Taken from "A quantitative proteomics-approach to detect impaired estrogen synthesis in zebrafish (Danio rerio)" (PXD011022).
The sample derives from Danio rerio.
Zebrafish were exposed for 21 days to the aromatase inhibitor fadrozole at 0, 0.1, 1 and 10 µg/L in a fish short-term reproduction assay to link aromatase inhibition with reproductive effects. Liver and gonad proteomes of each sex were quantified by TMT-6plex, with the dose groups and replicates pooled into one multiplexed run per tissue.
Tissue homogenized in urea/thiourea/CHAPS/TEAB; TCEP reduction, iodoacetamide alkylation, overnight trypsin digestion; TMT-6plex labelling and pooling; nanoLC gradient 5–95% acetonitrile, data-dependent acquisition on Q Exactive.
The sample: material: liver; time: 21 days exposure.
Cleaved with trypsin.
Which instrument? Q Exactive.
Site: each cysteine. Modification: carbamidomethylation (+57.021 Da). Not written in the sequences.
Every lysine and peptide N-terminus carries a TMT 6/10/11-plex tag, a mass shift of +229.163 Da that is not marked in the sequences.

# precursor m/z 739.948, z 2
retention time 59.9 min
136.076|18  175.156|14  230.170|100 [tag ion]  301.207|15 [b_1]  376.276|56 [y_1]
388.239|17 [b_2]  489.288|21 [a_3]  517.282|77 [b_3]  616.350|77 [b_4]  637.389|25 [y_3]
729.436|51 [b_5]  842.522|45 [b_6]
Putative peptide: ASEVLLFNK
Certainty: near certain
Elemental formula: C63[13C]8H117N13[15N]2O18; Theoretical neutral mass: 1477.8910 Da; Intensity explained: 94%; Bonds covered: 7 of 8; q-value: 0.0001; Protein: Enoyl-CoA delta isomerase 2 (eci2, A0A8M1N0S4); Location: 294-302; Observed mass: 1477.881 Da; Residues the ladder does not order: F7-N8